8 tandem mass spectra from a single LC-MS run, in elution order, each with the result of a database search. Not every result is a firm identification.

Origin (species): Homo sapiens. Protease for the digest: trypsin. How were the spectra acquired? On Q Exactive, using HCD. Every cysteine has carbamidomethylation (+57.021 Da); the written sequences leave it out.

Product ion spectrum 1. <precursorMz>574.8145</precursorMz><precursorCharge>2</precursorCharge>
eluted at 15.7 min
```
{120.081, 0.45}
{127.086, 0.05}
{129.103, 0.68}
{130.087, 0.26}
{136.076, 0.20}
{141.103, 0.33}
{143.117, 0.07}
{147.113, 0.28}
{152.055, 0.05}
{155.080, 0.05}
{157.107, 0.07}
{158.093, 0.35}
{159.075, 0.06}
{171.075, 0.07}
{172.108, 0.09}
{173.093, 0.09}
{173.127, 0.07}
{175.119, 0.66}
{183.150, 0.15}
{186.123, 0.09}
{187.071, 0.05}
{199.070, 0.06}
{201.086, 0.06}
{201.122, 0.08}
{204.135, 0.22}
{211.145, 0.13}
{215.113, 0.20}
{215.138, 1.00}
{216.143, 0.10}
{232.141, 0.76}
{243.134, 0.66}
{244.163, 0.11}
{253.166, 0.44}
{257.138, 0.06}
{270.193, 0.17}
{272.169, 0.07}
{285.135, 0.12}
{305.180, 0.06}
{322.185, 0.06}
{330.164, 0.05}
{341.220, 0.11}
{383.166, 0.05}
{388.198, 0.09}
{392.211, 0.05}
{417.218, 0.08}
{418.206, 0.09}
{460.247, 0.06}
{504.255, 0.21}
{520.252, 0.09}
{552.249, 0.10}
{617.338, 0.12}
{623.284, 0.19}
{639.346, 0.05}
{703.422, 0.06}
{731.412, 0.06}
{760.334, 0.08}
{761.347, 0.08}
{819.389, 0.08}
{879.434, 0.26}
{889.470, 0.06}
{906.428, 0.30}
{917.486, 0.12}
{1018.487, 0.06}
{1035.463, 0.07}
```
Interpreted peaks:
* 175.119 = y1
* 232.141 = y2
* 418.206 = y4
* 879.434 = y9
* 270.193 = b2
* 917.486 = b9
* 157.107 = y1-18
* 158.093 = y1-17
* 215.113 = y2-17
* 253.166 = b2-17
* 136.076 = Y immonium
Top candidate: LRGGAYIGEGR
Confidence: fairly confident
Matched intensity: 30% | Observed mass: 1147.614 Da

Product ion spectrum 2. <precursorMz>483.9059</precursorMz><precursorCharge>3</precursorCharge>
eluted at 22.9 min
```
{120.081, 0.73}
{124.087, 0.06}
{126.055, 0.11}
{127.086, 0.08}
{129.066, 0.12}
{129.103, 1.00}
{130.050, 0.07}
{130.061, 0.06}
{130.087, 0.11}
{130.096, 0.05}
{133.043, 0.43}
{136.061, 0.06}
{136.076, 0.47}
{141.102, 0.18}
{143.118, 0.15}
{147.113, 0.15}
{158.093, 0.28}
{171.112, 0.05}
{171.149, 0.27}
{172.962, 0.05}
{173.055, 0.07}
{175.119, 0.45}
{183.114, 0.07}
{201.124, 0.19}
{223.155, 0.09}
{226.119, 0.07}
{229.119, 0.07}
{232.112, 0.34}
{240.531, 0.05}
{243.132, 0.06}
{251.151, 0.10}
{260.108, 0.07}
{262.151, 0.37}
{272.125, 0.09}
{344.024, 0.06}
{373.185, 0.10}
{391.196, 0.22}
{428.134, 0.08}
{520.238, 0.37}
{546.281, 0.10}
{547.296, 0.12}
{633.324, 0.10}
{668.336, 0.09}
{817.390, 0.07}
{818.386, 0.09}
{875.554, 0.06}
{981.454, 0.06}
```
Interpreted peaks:
* 175.119 = y1
* 262.151 = y2
* 391.196 = y3
* 520.238 = y4
* 633.324 = y5
* 817.390 = b7
* 158.093 = y1-17
* 373.185 = y3-18
Top candidate: KLMNTNDLEESR
Confidence: fairly confident
Matched intensity: 24% | Observed mass: 1448.696 Da

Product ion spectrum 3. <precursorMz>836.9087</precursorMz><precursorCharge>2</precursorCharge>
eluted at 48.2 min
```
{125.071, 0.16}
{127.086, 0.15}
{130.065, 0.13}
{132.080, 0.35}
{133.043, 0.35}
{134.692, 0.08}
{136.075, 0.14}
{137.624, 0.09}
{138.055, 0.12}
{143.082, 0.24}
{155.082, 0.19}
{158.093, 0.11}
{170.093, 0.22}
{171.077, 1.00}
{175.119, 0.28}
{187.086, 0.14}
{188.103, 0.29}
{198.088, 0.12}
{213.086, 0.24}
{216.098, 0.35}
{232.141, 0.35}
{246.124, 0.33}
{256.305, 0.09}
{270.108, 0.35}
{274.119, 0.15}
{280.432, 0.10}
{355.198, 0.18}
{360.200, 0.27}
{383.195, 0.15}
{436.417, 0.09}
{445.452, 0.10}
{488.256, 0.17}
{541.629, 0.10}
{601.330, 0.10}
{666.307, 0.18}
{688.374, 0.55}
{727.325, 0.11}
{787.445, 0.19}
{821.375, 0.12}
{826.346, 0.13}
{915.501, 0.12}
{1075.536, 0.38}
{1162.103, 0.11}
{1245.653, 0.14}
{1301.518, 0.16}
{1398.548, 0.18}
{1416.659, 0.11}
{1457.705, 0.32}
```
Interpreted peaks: none
Top candidate: unassigned
Observed mass: 1671.803 Da

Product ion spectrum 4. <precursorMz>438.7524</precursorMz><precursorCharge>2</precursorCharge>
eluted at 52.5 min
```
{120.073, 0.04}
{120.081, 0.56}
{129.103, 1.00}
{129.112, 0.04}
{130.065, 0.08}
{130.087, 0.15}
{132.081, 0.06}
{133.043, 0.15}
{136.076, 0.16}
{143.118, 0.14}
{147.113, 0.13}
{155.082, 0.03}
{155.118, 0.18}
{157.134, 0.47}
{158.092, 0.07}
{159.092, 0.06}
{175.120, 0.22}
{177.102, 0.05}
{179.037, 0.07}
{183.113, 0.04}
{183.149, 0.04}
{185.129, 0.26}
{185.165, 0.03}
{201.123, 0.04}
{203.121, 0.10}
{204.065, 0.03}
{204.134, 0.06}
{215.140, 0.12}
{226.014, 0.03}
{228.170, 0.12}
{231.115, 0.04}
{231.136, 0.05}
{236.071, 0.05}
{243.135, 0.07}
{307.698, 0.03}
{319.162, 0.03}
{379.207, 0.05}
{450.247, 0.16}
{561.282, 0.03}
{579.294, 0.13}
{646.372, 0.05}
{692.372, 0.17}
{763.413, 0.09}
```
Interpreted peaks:
* 175.120 = y1
* 379.207 = y3
* 450.247 = y4
* 579.294 = y5
* 692.372 = y6
* 763.413 = y7
* 185.129 = b2
* 158.092 = y1-17
* 561.282 = y5-18
* 157.134 = a2
* 215.140 = internal IE-28
* 243.135 = internal IE
* 120.081 = F immonium
Top candidate: LAIEAGFR
Confidence: fairly confident
Matched intensity: 44% | Observed mass: 875.490 Da

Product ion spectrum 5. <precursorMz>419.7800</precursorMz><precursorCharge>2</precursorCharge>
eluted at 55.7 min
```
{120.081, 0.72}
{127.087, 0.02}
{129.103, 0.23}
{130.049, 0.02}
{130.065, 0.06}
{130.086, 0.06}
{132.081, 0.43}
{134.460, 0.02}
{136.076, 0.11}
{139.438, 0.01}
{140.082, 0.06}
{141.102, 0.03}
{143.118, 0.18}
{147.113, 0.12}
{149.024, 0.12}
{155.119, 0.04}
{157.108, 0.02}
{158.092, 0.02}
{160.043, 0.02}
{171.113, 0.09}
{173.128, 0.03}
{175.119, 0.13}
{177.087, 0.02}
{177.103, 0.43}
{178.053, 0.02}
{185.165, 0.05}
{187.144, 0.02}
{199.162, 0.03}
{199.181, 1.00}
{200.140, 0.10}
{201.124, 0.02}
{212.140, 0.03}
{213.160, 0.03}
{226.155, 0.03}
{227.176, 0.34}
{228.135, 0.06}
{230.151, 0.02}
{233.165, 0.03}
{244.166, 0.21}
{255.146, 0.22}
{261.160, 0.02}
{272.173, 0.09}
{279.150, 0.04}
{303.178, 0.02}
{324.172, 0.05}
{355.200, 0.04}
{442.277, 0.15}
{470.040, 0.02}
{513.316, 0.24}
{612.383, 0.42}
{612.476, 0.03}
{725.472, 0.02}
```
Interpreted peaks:
* 175.119 = y1
* 272.173 = y2
* 442.277 = y4
* 513.316 = y5
* 612.383 = y6
* 725.472 = y7
* 227.176 = b2
* 157.108 = y1-18
* 158.092 = y1-17
* 255.146 = y2-17
* 199.181 = a2
* 143.118 = internal VA-28
* 171.113 = internal VA
* 185.165 = internal IV-28
* 213.160 = internal IV
* 228.135 = internal VAG
Top candidate: LIVAGLPR
Confidence: fairly confident
Matched intensity: 48% | Observed mass: 837.545 Da

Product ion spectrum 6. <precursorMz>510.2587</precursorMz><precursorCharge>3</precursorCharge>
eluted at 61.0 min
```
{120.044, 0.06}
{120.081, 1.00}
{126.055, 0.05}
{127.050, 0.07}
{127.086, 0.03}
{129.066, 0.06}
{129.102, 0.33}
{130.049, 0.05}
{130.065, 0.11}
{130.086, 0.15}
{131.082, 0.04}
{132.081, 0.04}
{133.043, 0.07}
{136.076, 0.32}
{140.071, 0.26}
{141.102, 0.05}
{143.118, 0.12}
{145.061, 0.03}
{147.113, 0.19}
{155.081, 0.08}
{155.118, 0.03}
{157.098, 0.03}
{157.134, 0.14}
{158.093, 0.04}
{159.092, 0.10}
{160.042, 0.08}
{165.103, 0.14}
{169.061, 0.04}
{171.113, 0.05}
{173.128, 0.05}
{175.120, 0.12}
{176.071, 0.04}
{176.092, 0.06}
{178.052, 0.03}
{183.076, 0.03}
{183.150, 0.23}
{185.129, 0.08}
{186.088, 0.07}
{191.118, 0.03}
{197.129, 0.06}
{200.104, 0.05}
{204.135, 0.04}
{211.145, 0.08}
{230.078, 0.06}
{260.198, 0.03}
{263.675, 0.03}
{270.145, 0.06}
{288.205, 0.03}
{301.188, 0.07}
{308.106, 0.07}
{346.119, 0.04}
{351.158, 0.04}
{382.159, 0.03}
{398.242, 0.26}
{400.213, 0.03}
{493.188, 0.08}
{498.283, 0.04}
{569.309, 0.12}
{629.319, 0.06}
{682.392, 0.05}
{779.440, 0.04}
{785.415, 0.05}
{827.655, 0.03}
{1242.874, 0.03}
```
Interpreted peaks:
* 147.113 = y1
* 204.135 = y2
* 301.188 = y3
* 398.242 = y4
* 569.309 = y6
* 682.392 = y7
* 779.440 = y8
* 308.106 = b2
* 493.188 = b4
* 129.102 = y1-18
* 130.086 = y1-17
* 346.119 = internal CGQ
* 120.081 = F immonium
* 133.043 = C(cam) immonium
Top candidate: FCGQLGSPLGNPPGK
Confidence: confident
Matched intensity: 42% | Observed mass: 1527.754 Da

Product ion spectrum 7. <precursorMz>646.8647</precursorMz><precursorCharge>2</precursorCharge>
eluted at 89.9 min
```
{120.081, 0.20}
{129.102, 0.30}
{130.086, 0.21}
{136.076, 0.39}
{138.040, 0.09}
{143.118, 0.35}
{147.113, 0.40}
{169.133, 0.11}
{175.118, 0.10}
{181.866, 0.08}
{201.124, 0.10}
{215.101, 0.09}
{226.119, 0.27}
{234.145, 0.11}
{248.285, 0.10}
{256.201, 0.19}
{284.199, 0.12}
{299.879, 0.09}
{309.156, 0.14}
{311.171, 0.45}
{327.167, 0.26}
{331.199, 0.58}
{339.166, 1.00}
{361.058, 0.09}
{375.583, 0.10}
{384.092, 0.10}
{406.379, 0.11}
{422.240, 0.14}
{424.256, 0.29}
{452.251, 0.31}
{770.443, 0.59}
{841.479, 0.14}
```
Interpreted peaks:
* 147.113 = y1
* 234.145 = y2
* 331.199 = y3
* 770.443 = y7
* 841.479 = y8
* 339.166 = b3
* 452.251 = b4
* 129.102 = y1-18
* 130.086 = y1-17
* 311.171 = a3
* 424.256 = a4
* 226.119 = internal PQ
* 309.156 = internal PQT-18
* 327.167 = internal PQT
Top candidate: (-17.03)-QNLLAPQTLPSK
Confidence: confident
Matched intensity: 67% | Observed mass: 1291.715 Da

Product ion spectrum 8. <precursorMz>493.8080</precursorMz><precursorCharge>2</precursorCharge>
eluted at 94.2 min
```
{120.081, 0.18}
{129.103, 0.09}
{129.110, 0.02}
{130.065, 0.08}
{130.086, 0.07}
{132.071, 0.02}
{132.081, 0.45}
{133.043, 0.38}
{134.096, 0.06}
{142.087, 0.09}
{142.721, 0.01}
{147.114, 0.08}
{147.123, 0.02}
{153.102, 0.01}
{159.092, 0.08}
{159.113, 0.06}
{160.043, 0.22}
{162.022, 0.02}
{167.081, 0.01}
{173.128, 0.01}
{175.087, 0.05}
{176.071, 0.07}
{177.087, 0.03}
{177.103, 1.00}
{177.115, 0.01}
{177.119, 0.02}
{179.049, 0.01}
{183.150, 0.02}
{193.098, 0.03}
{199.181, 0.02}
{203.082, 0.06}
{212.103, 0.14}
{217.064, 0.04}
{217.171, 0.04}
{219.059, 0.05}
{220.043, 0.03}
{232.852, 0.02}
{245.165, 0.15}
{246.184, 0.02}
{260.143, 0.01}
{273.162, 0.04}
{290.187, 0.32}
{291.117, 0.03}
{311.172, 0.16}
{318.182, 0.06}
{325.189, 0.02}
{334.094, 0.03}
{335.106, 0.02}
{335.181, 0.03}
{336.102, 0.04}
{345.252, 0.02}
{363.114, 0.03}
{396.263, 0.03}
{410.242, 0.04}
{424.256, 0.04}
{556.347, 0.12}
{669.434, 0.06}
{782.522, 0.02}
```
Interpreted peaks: none
Top candidate: no reliable match
Observed mass: 985.601 Da